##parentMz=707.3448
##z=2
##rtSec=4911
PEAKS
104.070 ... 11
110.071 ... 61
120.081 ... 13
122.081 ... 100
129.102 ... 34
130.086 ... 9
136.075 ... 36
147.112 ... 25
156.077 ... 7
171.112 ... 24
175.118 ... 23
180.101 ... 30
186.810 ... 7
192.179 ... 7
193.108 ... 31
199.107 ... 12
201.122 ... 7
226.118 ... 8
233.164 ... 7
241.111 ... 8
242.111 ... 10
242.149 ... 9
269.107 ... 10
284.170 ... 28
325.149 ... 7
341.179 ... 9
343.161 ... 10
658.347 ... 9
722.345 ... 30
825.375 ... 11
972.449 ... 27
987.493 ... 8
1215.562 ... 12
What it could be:
1) TPGSVFSGAYYHK (prob. 99%)
Mods: none | Chemical formula: C66H92N16O19 | Explained intensity: 52% | Bonds covered: 6 of 12 | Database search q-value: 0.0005 | Observed mass: 1412.675 Da | Order not fixed by the main ion series: T1-P2, G3-S4, S7-Y11
Labelled peaks:
147.112  y1
284.170  y2
825.375  y7
972.449  y8
1215.562  y11
199.107  b2
343.161  b4
129.102  y1-H2O
130.086  y1-NH3
325.149  b4-H2O
171.112  a2
242.111  int(PGS)
341.179  int(PGSV)
110.071  immonium H
120.081  immonium F
136.075  immonium Y

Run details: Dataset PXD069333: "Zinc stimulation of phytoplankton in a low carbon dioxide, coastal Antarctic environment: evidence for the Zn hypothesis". Digestion was done with trypsin. Instrument of acquisition: Orbitrap Fusion.